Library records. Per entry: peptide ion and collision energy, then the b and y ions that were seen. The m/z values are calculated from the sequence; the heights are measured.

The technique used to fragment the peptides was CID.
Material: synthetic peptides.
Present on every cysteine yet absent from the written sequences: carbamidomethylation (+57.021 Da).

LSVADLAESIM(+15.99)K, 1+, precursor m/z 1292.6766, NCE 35
371.229=3 (b4)
407.232=1 (y3)
486.256=18 (b5)
494.264=62 (y4)
623.307=38 (y5)
670.377=16 (b7)
694.344=41 (y6)
799.420=26 (b8)
807.428=100 (y7)
886.452=37 (b9)
922.455=34 (y8)
993.492=30 (y9)
999.536=21 (b10)
1092.561=29 (y10)
1146.571=25 (b11)
1179.593=14 (y11)

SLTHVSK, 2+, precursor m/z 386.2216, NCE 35
147.113=5 (y1)
201.123=21 (b2)
234.145=10 (y2)
286.164=12 (y5(2+))
302.171=4 (b3)
313.169=1 (b6(2+))
333.213=9 (y3)
342.706=6 (y6(2+))
439.230=4 (b4)
470.272=14 (y4)
538.298=7 (b5)
571.320=100 (y5)
625.330=10 (b6)

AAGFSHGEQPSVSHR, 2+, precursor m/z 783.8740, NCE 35
312.178=5 (y2)
347.171=1 (b4)
399.210=24 (y3)
434.203=2 (b5)
470.236=1 (y8(2+))
491.723=1 (b10(2+))
498.278=6 (y4)
498.746=2 (y9(2+))
535.239=2 (b11(2+))
567.276=39 (y10(2+))
571.262=24 (b6)
584.773=4 (b12(2+))
585.310=7 (y5)
610.792=22 (y11(2+))
628.284=10 (b7)
682.363=100 (y6)
684.326=13 (y12(2+))
696.818=2 (b14(2+))
712.837=44 (y13(2+))
748.355=15 (y14(2+))
757.326=36 (b8)
810.422=40 (y7)
885.385=66 (b9)
939.464=23 (y8)
982.438=2 (b10)
996.486=87 (y9)
1069.470=2 (b11)
1133.545=22 (y10)
1168.538=18 (b12)
1220.577=13 (y11)
1255.570=5 (b13)
1392.629=14 (b14)

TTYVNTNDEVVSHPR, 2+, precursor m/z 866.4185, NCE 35
272.172=28 (y2)
366.166=11 (b3)
409.231=19 (y3)
412.225=2 (y7(2+))
465.234=8 (b4)
469.738=4 (y8(2+))
496.263=72 (y4)
526.760=2 (y9(2+))
579.277=6 (b5)
595.331=62 (y5)
634.305=30 (y11(2+))
680.325=8 (b6)
683.839=26 (y12(2+))
694.399=28 (y6)
765.371=91 (y13(2+))
794.368=6 (b7)
815.895=6 (y14(2+))
823.442=64 (y7)
909.395=15 (b8)
938.469=19 (y8)
1038.438=4 (b9)
1052.512=40 (y9)
1137.506=9 (b10)
1153.560=58 (y10)
1236.574=11 (b11)
1267.603=100 (y11)
1323.606=8 (b12)
1366.671=13 (y12)
1460.665=45 (b13)
1529.734=6 (y13)

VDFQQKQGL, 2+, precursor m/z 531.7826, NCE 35
189.123=13 (y2)
215.103=12 (b2)
317.182=9 (y3)
351.201=3 (y6(2+))
362.171=12 (b3)
373.695=2 (b6(2+))
424.735=100 (y7(2+))
437.725=17 (b7(2+))
445.277=42 (y4)
466.235=52 (b8(2+))
482.248=7 (y8(2+))
490.230=19 (b4)
573.336=42 (y5)
618.288=25 (b5)
701.394=20 (y6)
746.383=15 (b6)
848.462=24 (y7)
874.442=32 (b7)
931.463=10 (b8)
963.489=6 (y8)

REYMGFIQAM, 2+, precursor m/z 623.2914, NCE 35
221.095=8 (y2)
349.154=9 (y3)
392.676=3 (b6(2+))
449.214=12 (b3)
462.238=13 (y4)
513.247=14 (b8(2+))
548.766=100 (b9(2+))
580.255=7 (b4)
609.307=2 (y5)
637.276=3 (b5)
666.328=3 (y6)
784.345=20 (b6)
797.368=3 (y7)
897.429=25 (b7)
1025.487=27 (b8)
1096.524=7 (b9)

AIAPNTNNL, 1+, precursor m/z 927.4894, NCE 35
461.235=1 (y4)
568.309=3 (b6)
672.331=100 (y6)
682.352=3 (b7)
743.368=45 (y7)
796.395=7 (b8)

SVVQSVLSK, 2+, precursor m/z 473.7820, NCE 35
147.113=2 (y1)
187.108=36 (b2)
234.145=10 (y2)
286.176=14 (b3)
347.229=8 (y3)
380.732=81 (y7(2+))
414.235=7 (b4)
446.297=7 (y4)
501.267=3 (b5)
533.329=24 (y5)
600.335=3 (b6)
661.388=39 (y6)
713.419=7 (b7)
760.456=100 (y7)
800.451=3 (b8)

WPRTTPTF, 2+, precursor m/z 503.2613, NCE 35
166.086=33 (y1)
267.134=7 (y2)
284.139=4 (b2)
361.695=6 (y6(2+))
364.187=98 (y3)
370.198=13 (b6(2+))
410.222=4 (y7(2+))
420.722=100 (b7(2+))
440.240=4 (b3)
465.234=6 (y4)
541.288=4 (b4)
642.336=79 (b5)
722.383=10 (y6)
819.436=27 (y7)
840.436=58 (b7)